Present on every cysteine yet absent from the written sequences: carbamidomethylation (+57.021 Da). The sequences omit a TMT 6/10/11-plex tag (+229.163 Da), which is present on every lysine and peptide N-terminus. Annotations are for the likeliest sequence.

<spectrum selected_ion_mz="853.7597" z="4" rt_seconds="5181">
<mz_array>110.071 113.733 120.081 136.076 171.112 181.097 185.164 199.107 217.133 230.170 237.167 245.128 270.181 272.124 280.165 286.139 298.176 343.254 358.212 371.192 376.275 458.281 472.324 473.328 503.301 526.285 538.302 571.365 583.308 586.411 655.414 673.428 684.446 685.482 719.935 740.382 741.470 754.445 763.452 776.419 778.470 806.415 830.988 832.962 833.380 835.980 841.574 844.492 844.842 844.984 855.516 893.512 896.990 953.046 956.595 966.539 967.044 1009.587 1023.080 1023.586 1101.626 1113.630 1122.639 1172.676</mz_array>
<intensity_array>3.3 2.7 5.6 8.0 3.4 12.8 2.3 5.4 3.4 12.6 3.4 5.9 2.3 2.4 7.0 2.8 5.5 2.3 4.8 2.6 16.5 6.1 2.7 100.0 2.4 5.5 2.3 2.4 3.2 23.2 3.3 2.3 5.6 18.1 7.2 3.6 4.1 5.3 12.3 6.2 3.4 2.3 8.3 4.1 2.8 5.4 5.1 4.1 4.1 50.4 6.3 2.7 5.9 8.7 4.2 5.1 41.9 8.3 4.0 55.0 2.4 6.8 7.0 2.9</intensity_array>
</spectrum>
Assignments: 376.28: y1 +K, 473.33: y2 +P, 237.17: y2 2+, 586.41: y3 +L, 685.48: y4 +V, 841.57: y6 +GV, 956.60: y7 +D, 343.25: b1 +L, 458.28: b2 +D, 571.37: b3 +L, 684.45: b4 +L, 741.47: b5 +G, 855.52: b6 +N, 655.41: b8 2+ +PK, 719.94: b9 2+ +E, 763.45: b10 2+ +S, 844.98: b11 2+ +Y, 893.51: b12 2+ +P, 967.04: b13 2+ +F, 1023.59: b14 2+ +L, 1122.64: b16 2+ +PT, 754.45: b10-H2O 2+, 835.98: b11-H2O 2+, 1113.63: b16-H2O 2+, 171.11: internal LG, 181.10: internal PT-H2O, 199.11: internal PT, 217.13: internal PF-CO, 245.13: internal PF, 272.12: internal DGV, 280.17: internal PTV-H2O, 286.14: internal IDG, 298.18: internal PTV, 358.21: internal PFL, 371.19: internal DGVV, 526.29: internal PTVID, 583.31: internal PTVIDG, 120.08: immonium F, 136.08: immonium Y, 230.17: intact tag
Plausible peptides:
#1 LDLLGNPKESYPFLPTVIDGVVLPK [0.99]
PTMs: only the fixed ones
Monoisotopic mass: 3411.0038 Da
Protein match: Carboxylesterase 1D (Ces1d, Q8VCT4)
Organism: Mus musculus
Residues whose order the peaks leave open: P7-K8, P15-T16, V17-I18, G20-V21

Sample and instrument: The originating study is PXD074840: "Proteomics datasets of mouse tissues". The sample is from Mus musculus. The sample: strain: C57BL/6N; sex: male and female mixed in TMT set. Proteins were cut into peptides with trypsin. Instrument = Orbitrap Exploris 240; fragmentation = HCD.